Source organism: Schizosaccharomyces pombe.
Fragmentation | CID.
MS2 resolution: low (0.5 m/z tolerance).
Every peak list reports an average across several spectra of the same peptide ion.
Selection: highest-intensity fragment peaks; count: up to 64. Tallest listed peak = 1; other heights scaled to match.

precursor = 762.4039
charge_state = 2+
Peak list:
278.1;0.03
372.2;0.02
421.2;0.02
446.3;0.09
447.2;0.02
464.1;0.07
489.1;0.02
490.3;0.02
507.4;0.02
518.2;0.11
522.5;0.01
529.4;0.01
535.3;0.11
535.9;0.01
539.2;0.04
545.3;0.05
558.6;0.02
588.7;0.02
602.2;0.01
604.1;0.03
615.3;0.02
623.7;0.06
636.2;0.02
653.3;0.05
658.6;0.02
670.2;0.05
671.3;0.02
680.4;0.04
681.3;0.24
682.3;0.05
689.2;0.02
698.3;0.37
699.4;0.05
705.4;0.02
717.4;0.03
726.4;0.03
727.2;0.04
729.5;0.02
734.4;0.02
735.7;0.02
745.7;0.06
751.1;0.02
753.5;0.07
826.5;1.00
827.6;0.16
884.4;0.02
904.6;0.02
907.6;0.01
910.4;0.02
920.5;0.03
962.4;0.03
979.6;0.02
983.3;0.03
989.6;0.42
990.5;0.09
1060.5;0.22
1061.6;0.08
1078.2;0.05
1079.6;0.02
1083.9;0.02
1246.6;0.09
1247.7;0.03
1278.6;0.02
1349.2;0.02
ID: YNWAYPALVTVAR (prob. 99%)
Formula: C73H106N18O18
Monoisotopic mass: 1522.7932 Da
Intensity explained: 77%
Source protein: Probable mitochondrial 2-oxodicarboxylate carrier (SPAC328.09, Q9P3T7)
Residues: 240-252
Order not shown by the fragments: Y1-N2, A7-L8, T10-V11, A12-R13
Assignments: 446.3 = y4; 545.3 = y5; 729.5 = y7; 826.5 = y8; 989.6 = y9; 1246.6 = y11; 278.1 = b2; 464.1 = b3; 535.3 = b4; 698.3 = b5; 979.6 = b8; 1278.6 = b11; 518.2 = b4-17; 680.4 = b5-18; 681.3 = b5-17; 962.4 = b8-17; 507.4 = a4; 670.2 = a5; 1060.5 = y10 or b9-18; 753.5 = parent-18^2; 682.3 = b5-17+i; 699.4 = b5+i; 827.6 = y8+i; 990.5 = y9+i; 1247.7 = y11+i